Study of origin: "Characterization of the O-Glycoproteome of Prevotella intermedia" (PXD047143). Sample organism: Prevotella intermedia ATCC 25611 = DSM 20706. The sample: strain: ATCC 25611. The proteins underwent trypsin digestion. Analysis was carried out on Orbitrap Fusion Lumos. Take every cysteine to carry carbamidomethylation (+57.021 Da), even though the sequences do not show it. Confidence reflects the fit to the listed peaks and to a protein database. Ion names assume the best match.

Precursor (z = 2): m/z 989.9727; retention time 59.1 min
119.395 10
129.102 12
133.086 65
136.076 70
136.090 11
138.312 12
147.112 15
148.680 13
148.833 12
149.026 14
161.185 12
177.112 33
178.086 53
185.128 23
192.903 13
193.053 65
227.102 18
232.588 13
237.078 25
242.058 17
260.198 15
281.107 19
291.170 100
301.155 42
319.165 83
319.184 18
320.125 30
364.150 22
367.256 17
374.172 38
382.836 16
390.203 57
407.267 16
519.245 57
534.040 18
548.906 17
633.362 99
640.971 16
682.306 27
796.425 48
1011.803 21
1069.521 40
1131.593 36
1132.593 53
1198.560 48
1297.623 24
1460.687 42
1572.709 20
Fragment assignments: y1+ +K 147.11 | y2+ +I 260.20 | y3+ +F 407.27 | y5+ +PE 633.36 | y6+ +Y 796.43 | y9+ +SAD 1069.52 | y10+ +E 1198.56 | y11+ +V 1297.62 | y12+ +Y 1460.69 | b2+ +[+42.0106]-YL 319.17 | b3+ +A 390.20 | b4+ +E 519.25 | b5+ +Y 682.31 | y1-H2O+ 129.10 | y13-NH3+ 1572.71 | b2-H2O+ 301.16 | a1+ 178.09 | a2+ 291.17 | internal-LA 185.13 | internal-PE 227.10 | internal-AEY 364.15 | internal-PEF 374.17 | immonium Y 136.08
Putative peptide: [+42.0106]-YLAEYVESADYPEFIK (0.85)
Mass error: +3.1 ppm; Bond coverage: 11 of 15; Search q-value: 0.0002; Precursor neutral mass: 1977.931 Da; Order taken from the database: Y1-L2, S8-D10, P12-E13